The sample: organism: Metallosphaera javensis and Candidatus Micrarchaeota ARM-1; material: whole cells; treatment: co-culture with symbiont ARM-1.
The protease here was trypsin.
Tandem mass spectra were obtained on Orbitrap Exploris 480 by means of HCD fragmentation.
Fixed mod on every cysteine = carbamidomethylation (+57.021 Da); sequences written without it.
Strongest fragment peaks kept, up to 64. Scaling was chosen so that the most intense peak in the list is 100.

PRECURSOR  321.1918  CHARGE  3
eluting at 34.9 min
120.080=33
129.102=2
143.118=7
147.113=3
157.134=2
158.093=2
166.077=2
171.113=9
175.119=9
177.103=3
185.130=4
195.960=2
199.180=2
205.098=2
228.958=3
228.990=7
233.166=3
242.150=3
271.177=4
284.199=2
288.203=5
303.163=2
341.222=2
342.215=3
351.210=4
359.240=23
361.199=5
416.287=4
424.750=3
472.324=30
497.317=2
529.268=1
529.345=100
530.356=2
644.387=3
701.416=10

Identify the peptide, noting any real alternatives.
#1 LFGFRPPK | high, 99%

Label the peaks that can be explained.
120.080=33 [immonium F]
129.102=2 [y1-H2O]
143.118=7 [unassigned]
147.113=3 [y1]
157.134=2 [unassigned]
158.093=2 [unassigned]
166.077=2 [unassigned]
171.113=9 [y3 2+]
175.119=9 [unassigned]
177.103=3 [unassigned]
185.130=4 [unassigned]
195.960=2 [unassigned]
199.180=2 [unassigned]
205.098=2 [unassigned]
228.958=3 [unassigned]
228.990=7 [unassigned]
233.166=3 [a2]
242.150=3 [unassigned]
271.177=4 [unassigned]
284.199=2 [unassigned]
288.203=5 [unassigned]
303.163=2 [unassigned]
341.222=2 [y3]
342.215=3 [unassigned]
351.210=4 [y6 2+]
359.240=23 [unassigned]
361.199=5 [internal-GFR]
416.287=4 [unassigned]
424.750=3 [y7 2+]
472.324=30 [unassigned]
497.317=2 [y4]
529.268=1 [unassigned]
529.345=100 [unassigned]
530.356=2 [unassigned]
644.387=3 [y5]
701.416=10 [y6]

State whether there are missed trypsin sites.
No, none.

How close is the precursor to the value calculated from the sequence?
Computed m/z 321.1921, giving -1.0 ppm error.